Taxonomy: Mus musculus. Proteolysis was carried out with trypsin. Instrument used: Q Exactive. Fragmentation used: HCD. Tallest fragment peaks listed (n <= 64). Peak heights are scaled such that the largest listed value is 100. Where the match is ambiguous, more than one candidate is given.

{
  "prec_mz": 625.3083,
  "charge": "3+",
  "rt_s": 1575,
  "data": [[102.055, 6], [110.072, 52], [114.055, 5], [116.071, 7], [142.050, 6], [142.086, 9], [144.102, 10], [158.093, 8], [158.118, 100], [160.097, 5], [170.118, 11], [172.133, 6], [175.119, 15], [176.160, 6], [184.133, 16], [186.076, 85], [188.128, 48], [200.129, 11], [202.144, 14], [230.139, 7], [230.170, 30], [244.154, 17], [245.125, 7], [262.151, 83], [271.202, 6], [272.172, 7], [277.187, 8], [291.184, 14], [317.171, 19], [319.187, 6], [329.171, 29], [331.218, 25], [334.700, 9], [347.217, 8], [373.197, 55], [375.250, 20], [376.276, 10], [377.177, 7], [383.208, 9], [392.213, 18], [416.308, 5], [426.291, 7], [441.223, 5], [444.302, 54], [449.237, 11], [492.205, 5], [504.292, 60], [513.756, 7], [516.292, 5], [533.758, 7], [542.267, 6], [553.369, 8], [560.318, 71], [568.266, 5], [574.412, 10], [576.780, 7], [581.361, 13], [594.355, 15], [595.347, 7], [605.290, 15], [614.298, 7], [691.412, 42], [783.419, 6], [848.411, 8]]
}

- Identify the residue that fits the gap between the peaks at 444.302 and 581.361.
  The two peaks differ by 137.059; this matches histidine (H), residue mass 137.059.

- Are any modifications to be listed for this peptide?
  Yep: a TMT 6/10/11-plex tag on the N-terminus.

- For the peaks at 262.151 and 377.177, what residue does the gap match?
  The spacing of 115.026 matches aspartate (D), whose residue mass is 115.027.

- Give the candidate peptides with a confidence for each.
  #1 [+229.1629]-TLHSDNEGSVIDDSR | very high, 99%

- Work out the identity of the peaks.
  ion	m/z
Imm-E	102.055
Imm-H	110.072
y1-NH3	158.093
y1	175.119
intact tag	230.170
y2-NH3	245.125
y2	262.151
b3++	291.184
b1	331.218
b4++	334.700
y3	377.177
b5-H2O++	383.208
b5++	392.213
a2	416.308
b2-H2O	426.291
b2	444.302
b6++	449.237
y4	492.205
b7++	513.756
b8-NH3++	533.758
b8++	542.267
a3	553.369
b9-H2O++	576.780
b3	581.361
y5	605.290
b5	783.419
y8	848.411

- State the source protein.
  AH receptor-interacting protein (Aip, O08915), residues 40 to 54.

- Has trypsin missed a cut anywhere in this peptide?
  No site was missed.